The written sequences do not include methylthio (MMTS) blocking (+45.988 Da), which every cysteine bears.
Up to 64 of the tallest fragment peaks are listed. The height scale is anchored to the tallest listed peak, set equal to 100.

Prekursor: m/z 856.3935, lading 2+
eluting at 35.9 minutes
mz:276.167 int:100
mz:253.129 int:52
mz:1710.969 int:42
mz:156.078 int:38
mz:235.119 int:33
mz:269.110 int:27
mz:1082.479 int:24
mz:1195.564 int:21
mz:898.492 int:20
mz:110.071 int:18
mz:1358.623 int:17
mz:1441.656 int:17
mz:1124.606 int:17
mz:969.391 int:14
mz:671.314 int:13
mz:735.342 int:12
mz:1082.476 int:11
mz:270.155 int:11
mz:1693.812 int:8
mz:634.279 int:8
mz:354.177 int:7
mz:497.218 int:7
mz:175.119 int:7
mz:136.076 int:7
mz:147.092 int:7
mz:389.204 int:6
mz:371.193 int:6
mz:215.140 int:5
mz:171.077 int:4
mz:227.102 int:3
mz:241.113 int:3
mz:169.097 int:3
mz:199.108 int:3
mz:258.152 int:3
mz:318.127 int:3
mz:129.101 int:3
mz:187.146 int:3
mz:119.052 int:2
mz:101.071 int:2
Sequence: MHVEHGYDLIYTPH, 90%
PTMs: none | Molecular formula: C78H110N20O22S | Precursor mass error: -5.8 ppm | Backbone bonds with an ion: 9 of 13 | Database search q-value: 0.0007 | Neutral mass: 1710.772 Da | Termini: one end was not made by the enzyme | Order not fixed by the main ion series: M1-H2, V3-E4, G6-D8
Explained peaks: immonium H 110.071 | immonium Y 136.076 | y1 156.078 | internal-TP 199.108 | y2-H2O 235.119 | a2 241.113 | y2 253.129 | b2 269.110 | y3 354.177 | b4 497.218 | b5 634.279 | b8 969.391 | b9 1082.476 | b10 1195.564 | b11 1358.623 | b12-H2O 1441.656

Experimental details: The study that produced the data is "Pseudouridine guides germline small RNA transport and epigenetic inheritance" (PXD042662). The specimen is from Arabidopsis thaliana. Experimental condition: extract: anti-GFP immunoprecipitation. Peptides were produced with trypsin as the protease. Mass spectrometer used: Orbitrap Exploris 480.